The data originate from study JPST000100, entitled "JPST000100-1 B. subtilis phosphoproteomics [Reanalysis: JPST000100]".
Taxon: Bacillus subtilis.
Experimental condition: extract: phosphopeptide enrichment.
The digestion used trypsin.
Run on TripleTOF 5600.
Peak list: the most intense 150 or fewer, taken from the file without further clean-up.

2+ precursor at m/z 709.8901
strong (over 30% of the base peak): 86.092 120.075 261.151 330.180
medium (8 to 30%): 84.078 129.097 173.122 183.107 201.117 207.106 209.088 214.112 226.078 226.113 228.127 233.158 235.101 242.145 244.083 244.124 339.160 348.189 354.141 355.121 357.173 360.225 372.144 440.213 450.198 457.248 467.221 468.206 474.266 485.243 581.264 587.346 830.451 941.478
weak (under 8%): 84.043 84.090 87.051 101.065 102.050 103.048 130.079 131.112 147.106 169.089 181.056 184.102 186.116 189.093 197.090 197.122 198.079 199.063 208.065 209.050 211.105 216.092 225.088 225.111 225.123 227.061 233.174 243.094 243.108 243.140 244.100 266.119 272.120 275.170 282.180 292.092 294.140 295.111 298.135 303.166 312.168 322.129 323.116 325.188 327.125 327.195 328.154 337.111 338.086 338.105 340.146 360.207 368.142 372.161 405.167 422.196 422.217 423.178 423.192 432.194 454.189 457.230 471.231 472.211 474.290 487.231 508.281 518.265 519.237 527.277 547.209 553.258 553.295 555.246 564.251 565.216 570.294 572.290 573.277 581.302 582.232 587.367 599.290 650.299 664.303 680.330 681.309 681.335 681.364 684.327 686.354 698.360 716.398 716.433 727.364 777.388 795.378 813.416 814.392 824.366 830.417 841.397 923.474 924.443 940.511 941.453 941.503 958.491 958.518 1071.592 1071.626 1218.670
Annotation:
ion	m/z
y2-NH3	244.12
y2	261.15
b3-H2O	330.18
b3	348.19
y3	360.23
y4-NH3	457.25
y8-NH3^2	471.23
y4	474.27
y5	587.35
b6-NH3	686.35
y6	716.40
y7-NH3	813.42
y7	830.45
y8-NH3	941.48
y8	958.49
y9	1071.59
y10	1218.67
Rank 1: ISFLQNELNVNK, 99%
PTMs: none
Theoretical neutral mass: 1417.7565 Da
Precursor mass error: +6.4 ppm
Share of listed intensity explained: 18%
Backbone bonds with an ion: 9 of 11
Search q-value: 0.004
Protein match: Isocitrate dehydrogenase [NADP] (icd, P39126)
Protein positions: 167-178
Species: Bacillus subtilis
Neutral mass: 1417.766 Da
Termini: one end was not made by the enzyme
Residues whose order the peaks leave open: I1-S2, N11-K12